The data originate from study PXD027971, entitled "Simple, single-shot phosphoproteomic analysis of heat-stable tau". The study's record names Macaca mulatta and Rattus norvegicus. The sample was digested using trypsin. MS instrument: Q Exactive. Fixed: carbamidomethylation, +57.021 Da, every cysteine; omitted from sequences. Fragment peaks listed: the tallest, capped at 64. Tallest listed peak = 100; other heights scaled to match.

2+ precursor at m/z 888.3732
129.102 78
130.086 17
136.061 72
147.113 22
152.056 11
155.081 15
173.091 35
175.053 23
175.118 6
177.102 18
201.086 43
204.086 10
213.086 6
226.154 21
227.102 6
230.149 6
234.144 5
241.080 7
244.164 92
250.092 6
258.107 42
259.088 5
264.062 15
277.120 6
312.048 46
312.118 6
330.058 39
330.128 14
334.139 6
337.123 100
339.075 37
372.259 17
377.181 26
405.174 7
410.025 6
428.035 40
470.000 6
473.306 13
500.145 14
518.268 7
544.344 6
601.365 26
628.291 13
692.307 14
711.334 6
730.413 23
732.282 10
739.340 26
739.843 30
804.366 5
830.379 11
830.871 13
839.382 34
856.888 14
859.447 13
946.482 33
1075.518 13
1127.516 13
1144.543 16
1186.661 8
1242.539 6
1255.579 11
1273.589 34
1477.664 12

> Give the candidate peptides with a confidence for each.
AEGFES(+79.97)ESEEGATKPK
How sure: 99%
Also possible: -

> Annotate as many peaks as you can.
y1-H2O	129.102
y1-NH3	130.086
y1	147.113
a2	173.091
b2	201.086
y2-H2O	226.154
internal-TK	230.149
y2	244.164
b3	258.107
internal-EGF	334.139
y3	372.259
a4	377.181
b4	405.174
y4	473.306
y5	544.344
y6	601.365
y7	730.413
b7-H3PO4	732.282
y14-H3PO4^2+	739.340
y14-H3PO4^2+ iso1	739.843
precursor-H3PO4^2+	839.382
y8	859.447
y9	946.482
y10	1075.518
y11-H3PO4	1144.543
y12-H3PO4	1273.589
y14-H3PO4	1477.664